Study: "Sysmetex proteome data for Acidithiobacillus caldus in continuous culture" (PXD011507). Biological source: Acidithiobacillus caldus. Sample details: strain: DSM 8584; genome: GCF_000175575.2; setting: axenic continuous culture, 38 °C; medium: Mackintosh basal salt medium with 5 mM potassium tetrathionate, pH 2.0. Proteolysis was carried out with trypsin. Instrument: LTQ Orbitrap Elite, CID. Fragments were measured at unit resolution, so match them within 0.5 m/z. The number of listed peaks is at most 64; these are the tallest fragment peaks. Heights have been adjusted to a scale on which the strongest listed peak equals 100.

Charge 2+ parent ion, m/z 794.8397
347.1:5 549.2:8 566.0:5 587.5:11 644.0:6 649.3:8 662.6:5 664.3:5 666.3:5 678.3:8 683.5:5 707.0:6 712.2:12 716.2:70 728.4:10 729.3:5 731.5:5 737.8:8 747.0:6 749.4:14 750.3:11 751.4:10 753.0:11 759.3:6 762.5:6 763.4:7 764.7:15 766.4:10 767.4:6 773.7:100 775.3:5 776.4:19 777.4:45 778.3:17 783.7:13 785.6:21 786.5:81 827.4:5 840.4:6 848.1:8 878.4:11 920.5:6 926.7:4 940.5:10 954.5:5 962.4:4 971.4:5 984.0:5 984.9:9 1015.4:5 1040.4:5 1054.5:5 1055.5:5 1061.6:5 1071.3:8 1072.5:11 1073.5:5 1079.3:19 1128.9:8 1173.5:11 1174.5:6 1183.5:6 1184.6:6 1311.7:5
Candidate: (carb)-DGSITGHEAEAMGRD - good, 85%; else something unlisted - speculative, 15%
Molecular formula: C61H97N21O27S; Mass error: +4.1 ppm; Protein: Ferritin (BAE27_15605, A0A1E7Z0V5); Neutral mass: 1587.665 Da
Explained peaks: 716.2 = y14(2+); 749.4 = y7; 878.4 = y8; 1072.5 = y10; 1173.5 = y11; 587.5 = y11(2+); 728.4 = b14(2+); 549.2 = y5; 678.3 = y6; 1174.5 = y11 isotope; 840.4 = b8; 644.0 = y12(2+); 1015.4 = y9; 1073.5 = y10 isotope; 1054.5 = y10-18; 731.5 = y7-18; 347.1 = y3; 1040.4 = b10